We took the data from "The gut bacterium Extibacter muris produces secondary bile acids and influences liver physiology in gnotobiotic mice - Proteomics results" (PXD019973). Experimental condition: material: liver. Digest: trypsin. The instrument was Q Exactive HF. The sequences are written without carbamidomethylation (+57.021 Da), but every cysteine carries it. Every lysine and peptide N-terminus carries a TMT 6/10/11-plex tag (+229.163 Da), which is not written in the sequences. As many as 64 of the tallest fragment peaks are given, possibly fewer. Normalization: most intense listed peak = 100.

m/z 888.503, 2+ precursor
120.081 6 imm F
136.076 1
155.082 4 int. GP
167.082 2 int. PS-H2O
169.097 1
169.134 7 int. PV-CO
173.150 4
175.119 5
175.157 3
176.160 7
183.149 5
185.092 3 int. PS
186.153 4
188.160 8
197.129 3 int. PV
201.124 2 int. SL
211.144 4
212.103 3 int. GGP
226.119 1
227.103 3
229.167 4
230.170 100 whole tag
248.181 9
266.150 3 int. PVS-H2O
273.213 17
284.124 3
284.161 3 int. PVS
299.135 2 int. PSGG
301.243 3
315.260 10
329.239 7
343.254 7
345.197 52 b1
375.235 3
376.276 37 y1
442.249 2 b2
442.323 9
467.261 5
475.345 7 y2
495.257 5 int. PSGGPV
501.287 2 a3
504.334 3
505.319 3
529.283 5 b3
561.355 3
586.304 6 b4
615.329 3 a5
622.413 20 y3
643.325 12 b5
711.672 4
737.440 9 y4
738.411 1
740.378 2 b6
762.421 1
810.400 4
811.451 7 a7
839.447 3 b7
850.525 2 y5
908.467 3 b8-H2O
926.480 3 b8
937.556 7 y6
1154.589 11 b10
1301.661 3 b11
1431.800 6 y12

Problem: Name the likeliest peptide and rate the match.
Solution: DPSGGPVSLDFVK (0.99)

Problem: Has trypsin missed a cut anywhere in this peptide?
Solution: None.

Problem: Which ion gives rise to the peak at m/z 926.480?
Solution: That's b8 at m/z 926.480, in other words the first 8 residues (DPSGGPVS), charge 1+.